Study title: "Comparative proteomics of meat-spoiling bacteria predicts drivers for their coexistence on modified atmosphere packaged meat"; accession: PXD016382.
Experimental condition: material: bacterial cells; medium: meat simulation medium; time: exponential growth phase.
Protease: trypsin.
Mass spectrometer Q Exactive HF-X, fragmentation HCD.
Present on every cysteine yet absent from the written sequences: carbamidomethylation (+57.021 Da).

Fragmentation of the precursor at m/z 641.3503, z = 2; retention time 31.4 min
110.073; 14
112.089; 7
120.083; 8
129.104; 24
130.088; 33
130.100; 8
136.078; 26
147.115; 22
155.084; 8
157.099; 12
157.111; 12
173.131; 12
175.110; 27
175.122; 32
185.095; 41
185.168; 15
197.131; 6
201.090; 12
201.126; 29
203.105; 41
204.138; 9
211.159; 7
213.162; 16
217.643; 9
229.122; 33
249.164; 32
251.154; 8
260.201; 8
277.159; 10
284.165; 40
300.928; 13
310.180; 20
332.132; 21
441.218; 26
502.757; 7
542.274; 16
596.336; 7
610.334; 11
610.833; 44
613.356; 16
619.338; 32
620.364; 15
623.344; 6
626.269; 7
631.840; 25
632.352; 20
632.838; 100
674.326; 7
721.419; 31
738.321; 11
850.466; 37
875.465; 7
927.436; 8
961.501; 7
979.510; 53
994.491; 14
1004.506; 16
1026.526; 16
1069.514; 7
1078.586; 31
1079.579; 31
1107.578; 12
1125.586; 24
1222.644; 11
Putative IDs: {"TTVEETSTTAIK with an M+1 precursor": "90%", "RVVTYCTGGIR": "5%"}
The evidence is split between these peptides.
Intensity explained: 34%
Backbone bonds with an ion: 7 of 11
Peak identities (best match): 129.104 y1-18, 130.088 y1-17, 147.115 y1, 175.110 a2, 185.095 b2-18, 203.105 b2, 260.201 y2, 284.165 b3-18, 620.364 y6, 631.840 precursor-18(2+), 721.419 y7, 850.466 y8, 961.501 y9-18, 979.510 y9, 1078.586 y10